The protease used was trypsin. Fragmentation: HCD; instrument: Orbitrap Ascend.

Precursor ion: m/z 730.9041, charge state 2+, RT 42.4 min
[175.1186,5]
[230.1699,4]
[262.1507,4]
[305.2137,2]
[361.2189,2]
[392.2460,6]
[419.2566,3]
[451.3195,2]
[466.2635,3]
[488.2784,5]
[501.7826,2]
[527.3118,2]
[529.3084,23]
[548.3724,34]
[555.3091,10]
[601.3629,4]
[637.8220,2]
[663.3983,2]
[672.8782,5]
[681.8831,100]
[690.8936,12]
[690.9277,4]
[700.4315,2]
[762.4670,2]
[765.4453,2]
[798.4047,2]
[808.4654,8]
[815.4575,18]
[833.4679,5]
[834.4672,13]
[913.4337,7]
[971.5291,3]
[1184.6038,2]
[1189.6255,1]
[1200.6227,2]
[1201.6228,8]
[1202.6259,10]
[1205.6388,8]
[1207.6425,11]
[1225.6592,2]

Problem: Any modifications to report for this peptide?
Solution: Yes - a TMTpro tag on the N-terminus, phosphorylation on S2 and a TMTpro tag on K7.

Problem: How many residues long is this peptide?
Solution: Residues: 7.

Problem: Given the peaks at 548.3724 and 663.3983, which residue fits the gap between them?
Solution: The gap equals 115.0259 and corresponds to aspartate (D), which has a residue mass of 115.0269.

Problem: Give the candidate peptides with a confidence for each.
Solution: [+304.2071]-NS[+79.9663]IVDPK[+304.2071]
Posterior probability: 99%
Also possible: -

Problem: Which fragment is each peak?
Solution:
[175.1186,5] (?)
[230.1699,4] (?)
[262.1507,4] (?)
[305.2137,2] (tag ion)
[361.2189,2] (?)
[392.2460,6] (?)
[419.2566,3] (b(1))
[451.3195,2] (y(1))
[466.2635,3] (?)
[488.2784,5] (b(2)-98)
[501.7826,2] (?)
[527.3118,2] (?)
[529.3084,23] (?)
[548.3724,34] (y(2))
[555.3091,10] (?)
[601.3629,4] (b(3)-98)
[637.8220,2] (?)
[663.3983,2] (y(3))
[672.8782,5] (?)
[681.8831,100] (?)
[690.8936,12] (?)
[690.9277,4] (?)
[700.4315,2] (b(4)-98)
[762.4670,2] (y(4))
[765.4453,2] (?)
[798.4047,2] (b(4))
[808.4654,8] (?)
[815.4575,18] (b(5)-98)
[833.4679,5] (?)
[834.4672,13] (?)
[913.4337,7] (b(5))
[971.5291,3] (?)
[1184.6038,2] (?)
[1189.6255,1] (?)
[1200.6227,2] (?)
[1201.6228,8] (?)
[1202.6259,10] (?)
[1205.6388,8] (?)
[1207.6425,11] (?)
[1225.6592,2] (?)

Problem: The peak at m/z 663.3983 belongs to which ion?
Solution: m/z 663.3983: y(3), the last 3 residues (DPK), charge 1+.

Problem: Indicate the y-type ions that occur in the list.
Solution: y1, y2, y3 and y4.